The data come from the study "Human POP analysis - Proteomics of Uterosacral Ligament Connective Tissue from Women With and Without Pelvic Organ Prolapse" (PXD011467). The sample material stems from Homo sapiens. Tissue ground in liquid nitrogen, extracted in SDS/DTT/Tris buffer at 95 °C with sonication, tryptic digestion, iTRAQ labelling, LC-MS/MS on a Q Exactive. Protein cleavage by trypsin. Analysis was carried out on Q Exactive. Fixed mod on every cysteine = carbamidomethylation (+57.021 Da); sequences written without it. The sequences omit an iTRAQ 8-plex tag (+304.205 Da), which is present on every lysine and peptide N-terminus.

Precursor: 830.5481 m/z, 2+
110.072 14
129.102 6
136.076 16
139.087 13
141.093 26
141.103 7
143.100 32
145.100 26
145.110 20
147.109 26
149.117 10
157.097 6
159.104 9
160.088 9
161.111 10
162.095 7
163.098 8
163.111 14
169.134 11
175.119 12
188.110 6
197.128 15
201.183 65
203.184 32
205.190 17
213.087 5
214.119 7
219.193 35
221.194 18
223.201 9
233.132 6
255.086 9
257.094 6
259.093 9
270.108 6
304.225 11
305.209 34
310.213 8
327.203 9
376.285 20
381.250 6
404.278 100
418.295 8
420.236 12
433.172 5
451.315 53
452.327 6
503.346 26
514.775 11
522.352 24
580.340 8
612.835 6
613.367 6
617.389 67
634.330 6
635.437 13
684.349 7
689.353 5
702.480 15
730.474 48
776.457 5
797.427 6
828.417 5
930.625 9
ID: VVNIVPVIAK (prob. 0.99)
Modifications: only the fixed ones | Formula: C64[13C]14H138N18[15N]2O18 | Explained intensity: 40% | Cleavages seen: 7 of 9 | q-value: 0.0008 | Organism: Homo sapiens | Observed mass: 1659.082 Da | Residues the ladder does not order: V5-V7
Fragment assignments:
110.072 14 none
129.102 6 none
136.076 16 none
139.087 13 none
141.093 26 none
141.103 7 none
143.100 32 none
145.100 26 none
145.110 20 none
147.109 26 none
149.117 10 none
157.097 6 none
159.104 9 none
160.088 9 none
161.111 10 none
162.095 7 none
163.098 8 none
163.111 14 none
169.134 11 none
175.119 12 none
188.110 6 none
197.128 15 none
201.183 65 none
203.184 32 none
205.190 17 none
213.087 5 none
214.119 7 none
219.193 35 none
221.194 18 none
223.201 9 none
233.132 6 none
255.086 9 none
257.094 6 none
259.093 9 none
270.108 6 none
304.225 11 none
305.209 34 tag ion
310.213 8 IVP internal
327.203 9 VNI internal
376.285 20 a1
381.250 6 PVIA internal
404.278 100 b1
418.295 8 none
420.236 12 none
433.172 5 none
451.315 53 y1
452.327 6 none
503.346 26 b2
514.775 11 none
522.352 24 y2
580.340 8 none
612.835 6 none
613.367 6 none
617.389 67 b3
634.330 6 none
635.437 13 y3
684.349 7 none
689.353 5 none
702.480 15 a4
730.474 48 b4
776.457 5 none
797.427 6 none
828.417 5 none
930.625 9 y6